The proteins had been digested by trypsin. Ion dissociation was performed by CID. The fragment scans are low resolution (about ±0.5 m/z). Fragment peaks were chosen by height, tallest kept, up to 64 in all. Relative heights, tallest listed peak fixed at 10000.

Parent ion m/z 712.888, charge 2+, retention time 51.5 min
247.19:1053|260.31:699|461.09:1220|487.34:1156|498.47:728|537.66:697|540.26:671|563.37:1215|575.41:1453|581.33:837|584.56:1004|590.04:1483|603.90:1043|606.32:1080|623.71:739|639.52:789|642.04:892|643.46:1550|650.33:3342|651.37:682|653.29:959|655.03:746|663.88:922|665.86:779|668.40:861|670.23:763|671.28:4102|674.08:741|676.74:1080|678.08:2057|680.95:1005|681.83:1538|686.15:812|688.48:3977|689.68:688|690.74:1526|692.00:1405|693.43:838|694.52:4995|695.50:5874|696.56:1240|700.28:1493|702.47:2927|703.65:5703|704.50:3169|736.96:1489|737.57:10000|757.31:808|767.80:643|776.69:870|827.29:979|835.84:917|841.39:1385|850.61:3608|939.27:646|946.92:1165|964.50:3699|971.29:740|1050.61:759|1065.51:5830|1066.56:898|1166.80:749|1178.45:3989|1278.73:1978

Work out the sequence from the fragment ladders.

The neutral mass is 1423.761 Da for the 2+ precursor at m/z 712.888.

y ladder (C-terminus first), start = water + proton (19.018):
y2 260.31: +241.29 = possibly K/Q + L/I
y? 563.37: +303.06 = possibly F + R, or M(+15.99) + R
y? 650.33: +86.96 = S
y? 737.57: +87.24 = S
y? 850.61: +113.04 = L/I
y? 964.50: +113.89 = N
y? 1065.51: +101.01 = T
y? 1178.45: +112.94 = L/I
MH+ exceeds the last y ion by 246.32, corresponding to possibly D + M, or F + V, or M(+15.99) + V

For the b series, read from the N-terminus and start from a proton (1.007):
b2 247.19: +246.18 = possibly D + M, or F + V, or M(+15.99) + V
b4 461.09: +213.90 = possibly D + V, or L/I + T
b5 575.41: +114.32 = N
b6 688.48: +113.07 = L/I
b? 1050.61: +362.13 = an open gap
b? 1278.73: +228.12 = possibly D + L/I, or E + V, or M + P, or N + N
Last b -> MH+ - H2O (whole peptide): 128.03 = K/Q

Given the precursor mass, the b ion at 1050.61 and the y ion at 563.37 break bonds that are 188.20 apart: possibly G + M, or S + T
Given the precursor mass, the b ion at 1050.61 and the y ion at 260.31 break bonds that are 114.86 apart: D
Given the precursor mass, the b ion at 1278.73 and the y ion at 260.31 break bonds that are 113.26 apart: L/I

Partial sequence: [246.18]LTNLSS[188.20]DL(K/Q). Any L could be I.

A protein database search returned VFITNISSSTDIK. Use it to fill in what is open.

VF accounts for the 246.18 gap (calc. 246.137).
ST accounts for the 188.20 gap (calc. 188.080).
The whole peptide comes to 1423.756 Da, against 1423.761 measured.

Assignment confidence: high, 99%
What each peak is: 260.31 = y2, 563.37 = y5, 650.33 = y6, 737.57 = y7, 850.61 = y8, 964.50 = y9, 1065.51 = y10, 1178.45 = y11, 590.04 = y11++, 247.19 = b2, 461.09 = b4, 575.41 = b5, 688.48 = b6, 1050.61 = b10, 1278.73 = b12, 670.23 = b6-H2O, 703.65 = p-H2O++, 651.37 = y6 iso1, 689.68 = b6 iso1, 1066.56 = y10 iso1